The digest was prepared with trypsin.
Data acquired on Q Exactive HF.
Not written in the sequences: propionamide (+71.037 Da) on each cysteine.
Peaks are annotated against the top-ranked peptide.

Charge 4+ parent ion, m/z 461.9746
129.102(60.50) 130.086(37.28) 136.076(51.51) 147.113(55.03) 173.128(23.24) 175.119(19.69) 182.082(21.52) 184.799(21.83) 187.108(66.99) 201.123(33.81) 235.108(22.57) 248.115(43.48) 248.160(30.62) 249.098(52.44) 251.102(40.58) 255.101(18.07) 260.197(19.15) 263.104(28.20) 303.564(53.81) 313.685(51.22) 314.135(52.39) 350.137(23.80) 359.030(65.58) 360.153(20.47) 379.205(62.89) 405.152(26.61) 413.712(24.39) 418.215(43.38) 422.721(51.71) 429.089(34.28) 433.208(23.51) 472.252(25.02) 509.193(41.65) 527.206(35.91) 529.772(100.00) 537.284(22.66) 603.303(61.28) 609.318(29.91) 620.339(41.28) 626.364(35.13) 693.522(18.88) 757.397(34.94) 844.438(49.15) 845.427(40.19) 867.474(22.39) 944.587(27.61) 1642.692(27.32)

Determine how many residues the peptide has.
The peptide is 15 residues long.

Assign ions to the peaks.
y9^2: 529.772
int VS: 187.108
y6^2: 379.205
y10^2: 603.303
y1-18: 129.102
y1: 147.113
b2-17: 249.098
y7^2: 422.721
y7: 844.438
b2-18: 248.115
b4-18: 509.193
y5: 620.339
y1-17: 130.086
b4: 527.206
y6: 757.397
int SL: 201.123
y2: 248.160
int FD: 263.104
y8^2: 472.252
y7-18^2: 413.712
int SL-28: 173.128
int FD-28: 235.108
b4-18^2: 255.101

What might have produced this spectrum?
QHCSLFDVSHMLQTK
Assignment confidence: 0.99

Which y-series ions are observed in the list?
y1, y2, y5, y6, y7, y8, y9 and y10.

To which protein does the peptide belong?
Aminomethyltransferase, mitochondrial (AMT, P25285), residues 68 to 82.

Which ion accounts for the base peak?
Ion y9^2 is the peak at m/z 529.772: the last 9 residues (DVSHMLQTK), charge 2+.

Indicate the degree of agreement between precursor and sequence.
Since the calculated m/z is 461.9750, the error works out to -0.9 ppm.